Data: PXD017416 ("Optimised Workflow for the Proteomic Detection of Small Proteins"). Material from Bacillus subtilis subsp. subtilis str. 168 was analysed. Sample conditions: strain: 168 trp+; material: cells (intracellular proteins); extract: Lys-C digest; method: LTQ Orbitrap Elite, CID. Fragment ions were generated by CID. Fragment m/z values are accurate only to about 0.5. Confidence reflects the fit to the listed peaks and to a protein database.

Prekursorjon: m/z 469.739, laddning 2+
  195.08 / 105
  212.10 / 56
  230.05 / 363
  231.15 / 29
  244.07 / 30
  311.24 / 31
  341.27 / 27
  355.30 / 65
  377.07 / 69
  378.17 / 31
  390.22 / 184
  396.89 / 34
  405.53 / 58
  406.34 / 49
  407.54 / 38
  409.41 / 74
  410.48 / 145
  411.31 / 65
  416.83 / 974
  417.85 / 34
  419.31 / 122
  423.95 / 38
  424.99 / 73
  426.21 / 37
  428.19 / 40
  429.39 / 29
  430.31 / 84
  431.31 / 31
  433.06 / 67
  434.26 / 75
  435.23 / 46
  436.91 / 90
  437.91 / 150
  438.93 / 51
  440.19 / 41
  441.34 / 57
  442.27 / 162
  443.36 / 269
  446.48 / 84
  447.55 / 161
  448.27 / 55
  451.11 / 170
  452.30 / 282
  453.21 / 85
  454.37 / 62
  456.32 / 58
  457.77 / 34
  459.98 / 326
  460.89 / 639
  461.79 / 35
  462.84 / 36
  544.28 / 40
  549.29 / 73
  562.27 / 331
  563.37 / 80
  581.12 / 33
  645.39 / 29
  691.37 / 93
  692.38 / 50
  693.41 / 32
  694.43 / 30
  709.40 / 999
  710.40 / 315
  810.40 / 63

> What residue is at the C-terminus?
K, lysine.

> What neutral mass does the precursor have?
It comes to 937.463 Da, via (m/z − 1.00728) × 2.

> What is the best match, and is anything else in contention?
TQFGDRSK 0.99

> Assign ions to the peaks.
b(2)-H2O at 212.10, b(2) at 230.05, b(3) at 377.07, y(3) at 390.22, y(7)(2+) at 419.31, b(4) at 434.26, precursor-H2O(2+) at 460.89, y(5)-H2O at 544.28, b(5) at 549.29, y(5) at 562.27, y(5) iso1 at 563.37, y(6)-H2O at 691.37, y(6) at 709.40, y(6) iso1 at 710.40